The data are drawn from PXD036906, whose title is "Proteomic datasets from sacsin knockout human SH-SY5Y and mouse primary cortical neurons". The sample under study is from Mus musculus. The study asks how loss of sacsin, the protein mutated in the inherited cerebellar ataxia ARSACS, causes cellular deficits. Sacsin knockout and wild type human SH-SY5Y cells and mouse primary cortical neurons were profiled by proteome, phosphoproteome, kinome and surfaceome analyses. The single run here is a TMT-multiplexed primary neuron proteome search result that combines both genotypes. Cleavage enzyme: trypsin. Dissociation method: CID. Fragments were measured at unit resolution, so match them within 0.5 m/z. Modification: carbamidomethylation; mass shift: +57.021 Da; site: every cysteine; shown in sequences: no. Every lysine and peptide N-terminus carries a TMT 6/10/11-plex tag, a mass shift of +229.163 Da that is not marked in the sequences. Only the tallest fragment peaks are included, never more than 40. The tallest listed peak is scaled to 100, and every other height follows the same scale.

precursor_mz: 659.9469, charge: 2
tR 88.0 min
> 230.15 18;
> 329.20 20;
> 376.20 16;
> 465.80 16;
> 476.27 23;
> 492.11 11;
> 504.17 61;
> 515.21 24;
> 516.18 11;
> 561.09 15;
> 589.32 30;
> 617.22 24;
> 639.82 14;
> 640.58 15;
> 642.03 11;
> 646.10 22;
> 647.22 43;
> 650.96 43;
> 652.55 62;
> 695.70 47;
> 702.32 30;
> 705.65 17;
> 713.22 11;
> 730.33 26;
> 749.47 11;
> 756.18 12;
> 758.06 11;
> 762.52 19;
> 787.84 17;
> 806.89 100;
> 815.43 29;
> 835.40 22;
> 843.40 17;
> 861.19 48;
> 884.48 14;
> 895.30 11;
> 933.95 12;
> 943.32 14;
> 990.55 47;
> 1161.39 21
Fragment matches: 376.20 (y1 +K) | 504.17 (y2 +Q) | 617.22 (y3 +L) | 730.33 (y4 +L) | 843.40 (y5 +L) | 990.55 (y6 +F) | 329.20 (b1 +V) | 476.27 (b2 +F) | 589.32 (b3 +L) | 702.32 (b4 +L) | 815.43 (b5 +L) | 650.96 (parent-H2O^2)
Potential peptides:
1. VFLLLQK: 0.99
Mods: only the fixed ones | Theoretical neutral mass: 1317.8790 Da | Intensity explained: 36% | Cleavages seen: 6 of 6 | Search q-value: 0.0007 | Protein match: Cyclin-dependent kinase 19 (Cdk19, Q8BWD8) | Protein positions: 308-314 | Precursor neutral mass: 1317.879 Da | Residues the ladder does not order: none